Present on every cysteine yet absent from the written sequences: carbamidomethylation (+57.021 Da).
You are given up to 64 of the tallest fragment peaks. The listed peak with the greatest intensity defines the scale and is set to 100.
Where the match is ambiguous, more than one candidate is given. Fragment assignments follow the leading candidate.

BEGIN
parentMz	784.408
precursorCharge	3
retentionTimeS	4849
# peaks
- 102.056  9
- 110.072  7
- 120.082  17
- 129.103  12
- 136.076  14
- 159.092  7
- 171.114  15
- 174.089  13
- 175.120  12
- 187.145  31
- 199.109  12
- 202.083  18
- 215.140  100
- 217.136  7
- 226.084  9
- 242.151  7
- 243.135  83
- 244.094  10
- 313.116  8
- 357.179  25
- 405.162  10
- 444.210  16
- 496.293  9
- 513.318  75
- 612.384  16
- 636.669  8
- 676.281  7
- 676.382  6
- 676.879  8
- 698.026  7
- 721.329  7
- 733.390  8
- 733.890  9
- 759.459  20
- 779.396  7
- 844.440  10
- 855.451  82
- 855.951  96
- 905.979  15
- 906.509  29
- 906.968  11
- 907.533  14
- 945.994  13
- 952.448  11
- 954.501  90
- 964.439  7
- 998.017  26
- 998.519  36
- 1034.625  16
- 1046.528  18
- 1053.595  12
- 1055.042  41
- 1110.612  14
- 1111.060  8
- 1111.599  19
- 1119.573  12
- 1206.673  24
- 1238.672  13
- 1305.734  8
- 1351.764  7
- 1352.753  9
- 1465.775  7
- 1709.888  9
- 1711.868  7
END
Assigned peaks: 175.12: y1 | 513.32: y4 | 612.38: y5 | 759.46: y6 | 1034.63: y8 | 1206.67: y10 | 1305.73: y11 | 1465.78: y12 | 733.39: y12^2 | 1709.89: y14 | 855.45: y14^2 | 905.98: y15^2 | 954.50: y16^2 | 998.02: y17^2 | 1055.04: y18^2 | 1119.57: y19^2 | 243.14: b2 | 357.18: b3 | 444.21: b4 | 496.29: y4-17 | 945.99: y16-17^2 | 1046.53: y18-17^2 | 1111.06: y19-17^2 | 215.14: a2 | 171.11: internal PT-28 | 174.09: internal NS-28 | 199.11: internal PT | 202.08: internal NS | 226.08: internal EN-18 | 242.15: internal LQ | 244.09: internal EN | 405.16: internal PFC | 676.28: internal PFCVGD | 102.06: imm(E) | 120.08: imm(F) | 733.89: y12^2 13C | 855.95: y14^2 13C | 998.52: y17^2 13C
Possible sequences:
1. IENSPTPFCVGDKFFVPLQR (99%)
Elemental formula: C108H163N27O30S
Monoisotopic mass: 2350.1780 Da
Intensity explained: 77%
Bond coverage: 14 of 19
Observed mass: 2350.202 Da

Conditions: The biological source of the sample is Homo sapiens. Sample details: extract: whole proteome; method: triplex SILAC (light/medium/heavy), basic reversed-phase fractionation, Q Exactive; silac mix: light DMSO, medium lenalidomide 1 uM, heavy lenalidomide 10 uM; fraction: 23. Peptides were produced with trypsin as the protease. Ions fragmented via HCD.